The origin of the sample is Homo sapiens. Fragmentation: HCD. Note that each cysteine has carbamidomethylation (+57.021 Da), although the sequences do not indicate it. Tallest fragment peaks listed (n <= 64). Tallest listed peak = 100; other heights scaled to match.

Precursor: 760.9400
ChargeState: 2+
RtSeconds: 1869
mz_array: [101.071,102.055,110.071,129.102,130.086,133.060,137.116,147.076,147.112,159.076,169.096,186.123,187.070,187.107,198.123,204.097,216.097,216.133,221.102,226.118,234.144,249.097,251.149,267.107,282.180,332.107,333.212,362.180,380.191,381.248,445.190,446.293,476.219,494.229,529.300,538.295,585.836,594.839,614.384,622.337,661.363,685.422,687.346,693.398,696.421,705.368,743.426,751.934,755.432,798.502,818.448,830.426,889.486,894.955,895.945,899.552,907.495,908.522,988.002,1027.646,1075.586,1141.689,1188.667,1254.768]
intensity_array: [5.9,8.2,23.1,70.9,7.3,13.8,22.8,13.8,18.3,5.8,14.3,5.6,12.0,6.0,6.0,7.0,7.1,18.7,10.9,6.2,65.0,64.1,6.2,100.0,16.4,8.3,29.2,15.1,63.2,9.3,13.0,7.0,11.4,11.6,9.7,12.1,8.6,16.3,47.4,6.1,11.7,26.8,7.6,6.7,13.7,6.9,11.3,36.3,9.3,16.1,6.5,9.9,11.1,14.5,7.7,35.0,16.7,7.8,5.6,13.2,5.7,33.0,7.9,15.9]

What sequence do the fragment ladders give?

The 2+ precursor ion, m/z 760.9400, has neutral mass 1519.865 Da.

y series, C-terminal residue first, counted from water plus a proton (19.018):
y1 147.112: +128.094 = K
y2 234.144: +87.032 = S
y3 333.212: +99.068 = V
y4 446.293: +113.081 = L/I
y6 614.384: +168.091 = a gap (could be A + P, in either order)
y7 685.422: +71.038 = A
y8 798.502: +113.080 = L/I
y9 899.552: +101.050 = T
y10 1027.646: +128.094 = K
y11 1141.689: +114.043 = N
y12 1254.768: +113.079 = L/I
MH+ exceeds the last y ion by 266.10, corresponding to a gap (could be E + H, in either order)

b ions: N-terminus first, starting mass one proton (1.007):
b2 267.107: +266.100 = a gap (could be E + H, in either order)
b3 380.191: +113.084 = L/I
b4 494.229: +114.038 = N
b? 907.495: +413.266 = residues not identified by this step
b? 1075.586: +168.091 = a gap (could be A + P, in either order)
b? 1188.667: +113.081 = L/I
Interval from the last b ion to the full peptide (MH+ less H2O): 314.20 = residues not identified by this step

Reading, N- to C-terminus: <gap 266.100>LNKTLA<gap 168.091>LVSK (unresolved stretches are given as masses). Any L could be I.

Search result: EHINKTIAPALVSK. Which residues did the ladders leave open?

266.100 = EH (calculated 266.102)
168.091 = PA (calculated 168.090)
Calculated mass 1519.872 Da; observed 1519.865 Da.

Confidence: 99%
Matched peaks: 102.055 [a1], 110.071 [imm(H)], 129.102 [y1-H2O], 130.086 [y1-NH3], 147.112 [y1], 169.096 [internal AP], 187.107 [internal VS], 216.133 [y2-H2O], 234.144 [y2], 249.097 [b2-H2O], 251.149 [internal HI], 267.107 [b2], 282.180 [internal IAP], 333.212 [y3], 362.180 [b3-H2O], 380.191 [b3], 381.248 [internal PALV], 446.293 [y4], 476.219 [b4-H2O], 494.229 [b4], 538.295 [b10 2+], 585.836 [b11-H2O 2+], 594.839 [b11 2+], 614.384 [y6], 685.422 [y7], 696.421 [y13 2+], 705.368 [b6-H2O], 751.934 [prec-H2O 2+], 798.502 [y8], 818.448 [b7-H2O], 889.486 [b8-H2O], 899.552 [y9], 907.495 [b8], 1027.646 [y10], 1075.586 [b10], 1141.689 [y11], 1188.667 [b11], 1254.768 [y12]